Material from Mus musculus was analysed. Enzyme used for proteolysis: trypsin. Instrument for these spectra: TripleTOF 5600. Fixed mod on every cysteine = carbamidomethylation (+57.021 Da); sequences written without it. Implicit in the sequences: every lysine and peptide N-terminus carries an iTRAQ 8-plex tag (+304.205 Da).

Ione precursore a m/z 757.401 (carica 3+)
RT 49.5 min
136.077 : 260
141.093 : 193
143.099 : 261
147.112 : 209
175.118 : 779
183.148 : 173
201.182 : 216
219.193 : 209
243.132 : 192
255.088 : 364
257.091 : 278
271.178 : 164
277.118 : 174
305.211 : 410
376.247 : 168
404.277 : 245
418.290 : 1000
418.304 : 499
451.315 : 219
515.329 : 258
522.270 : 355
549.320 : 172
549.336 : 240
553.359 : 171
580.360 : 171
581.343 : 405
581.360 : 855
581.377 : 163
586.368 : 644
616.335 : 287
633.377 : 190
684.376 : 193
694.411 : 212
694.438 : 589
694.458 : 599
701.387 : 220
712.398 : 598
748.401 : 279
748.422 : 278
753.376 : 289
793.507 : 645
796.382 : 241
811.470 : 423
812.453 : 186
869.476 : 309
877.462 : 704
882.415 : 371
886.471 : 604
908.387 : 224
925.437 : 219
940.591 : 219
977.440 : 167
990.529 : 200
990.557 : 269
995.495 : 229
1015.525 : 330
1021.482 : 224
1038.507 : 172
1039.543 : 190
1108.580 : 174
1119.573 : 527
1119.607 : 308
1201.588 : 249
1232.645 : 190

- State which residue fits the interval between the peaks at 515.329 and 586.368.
  The step is 71.039; alanine (A) has residue mass 71.037 and matches it.

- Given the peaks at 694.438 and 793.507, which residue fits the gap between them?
  Here the gap is 99.069, a match for valine (V) with its residue mass of 99.068.

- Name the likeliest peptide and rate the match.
  1. LYIVFEGEEGQDAGGLLR | high, 99%

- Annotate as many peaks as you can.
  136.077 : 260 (imm Y)
141.093 : 193 (?)
143.099 : 261 (?)
147.112 : 209 (?)
175.118 : 779 (y1)
183.148 : 173 (?)
201.182 : 216 (?)
219.193 : 209 (?)
243.132 : 192 (?)
255.088 : 364 (?)
257.091 : 278 (?)
271.178 : 164 (y2-NH3)
277.118 : 174 (?)
305.211 : 410 (whole tag)
376.247 : 168 (?)
404.277 : 245 (?)
418.290 : 1000 (b1)
418.304 : 499 (?)
451.315 : 219 (?)
515.329 : 258 (y5)
522.270 : 355 (?)
549.320 : 172 (?)
549.336 : 240 (?)
553.359 : 171 (a2)
580.360 : 171 (?)
581.343 : 405 (?)
581.360 : 855 (b2)
581.377 : 163 (?)
586.368 : 644 (y6)
616.335 : 287 (?)
633.377 : 190 (?)
684.376 : 193 (y7-NH3)
694.411 : 212 (?)
694.438 : 589 (b3)
694.458 : 599 (?)
701.387 : 220 (y7)
712.398 : 598 (?)
748.401 : 279 (?)
748.422 : 278 (?)
753.376 : 289 (?)
793.507 : 645 (b4)
796.382 : 241 (?)
811.470 : 423 (?)
812.453 : 186 (?)
869.476 : 309 (?)
877.462 : 704 (?)
882.415 : 371 (?)
886.471 : 604 (y9)
908.387 : 224 (?)
925.437 : 219 (?)
940.591 : 219 (b5)
977.440 : 167 (?)
990.529 : 200 (?)
990.557 : 269 (?)
995.495 : 229 (?)
1015.525 : 330 (y10)
1021.482 : 224 (?)
1038.507 : 172 (?)
1039.543 : 190 (?)
1108.580 : 174 (?)
1119.573 : 527 (?)
1119.607 : 308 (?)
1201.588 : 249 (y12)
1232.645 : 190 (?)

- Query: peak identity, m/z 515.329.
  The peak at m/z 515.329 is assigned to y5, which represents the last 5 residues (GGLLR), charge 1+.

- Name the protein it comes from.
  E3 ubiquitin-protein ligase HUWE1 (Huwe1, Q7TMY8), residues 4049 to 4066.

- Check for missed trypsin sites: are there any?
  It has none.